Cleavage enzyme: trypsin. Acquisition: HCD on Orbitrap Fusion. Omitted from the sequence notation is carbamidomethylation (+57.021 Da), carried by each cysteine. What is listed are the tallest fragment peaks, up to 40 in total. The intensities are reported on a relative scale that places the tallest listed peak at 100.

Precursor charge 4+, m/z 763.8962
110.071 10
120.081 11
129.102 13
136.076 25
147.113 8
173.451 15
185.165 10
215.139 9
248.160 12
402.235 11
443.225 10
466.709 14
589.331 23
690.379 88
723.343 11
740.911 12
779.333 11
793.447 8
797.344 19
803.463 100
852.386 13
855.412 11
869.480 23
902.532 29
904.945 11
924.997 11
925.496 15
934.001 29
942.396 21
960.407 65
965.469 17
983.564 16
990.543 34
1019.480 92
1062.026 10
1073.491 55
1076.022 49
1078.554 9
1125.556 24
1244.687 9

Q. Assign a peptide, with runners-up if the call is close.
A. AGTVHDDTYIIESGLHVNDLVITNNLTK 0.99

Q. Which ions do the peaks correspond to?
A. y1 = 147.113 | y2 = 248.160 | y5 = 589.331 | y6 = 690.379 | y7 = 803.463 | y7^2 = 402.235 | y8 = 902.532 | y11 = 1244.687 | y13^2 = 740.911 | y16^2 = 869.480 | y17^2 = 934.001 | y18^2 = 990.543 | b8 = 797.344 | b9 = 960.407 | b10 = 1073.491 | b16^2 = 855.412 | b17^2 = 904.945 | b19^2 = 1019.480 | b20^2 = 1076.022 | b21^2 = 1125.556 | y1-H2O = 129.102 | y17-H2O^2 = 924.997 | y17-NH3^2 = 925.496 | b8-H2O = 779.333 | b9-H2O = 942.396 | internal IT = 215.139 | internal ITNN = 443.225 | immonium H = 110.071 | immonium Y = 136.076

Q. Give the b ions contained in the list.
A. b8, b9, b10, b16, b17, b19, b20 and b21.

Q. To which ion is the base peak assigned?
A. The peak at m/z 803.463 is assigned to y7, which represents the last 7 residues (ITNNLTK), charge 1+.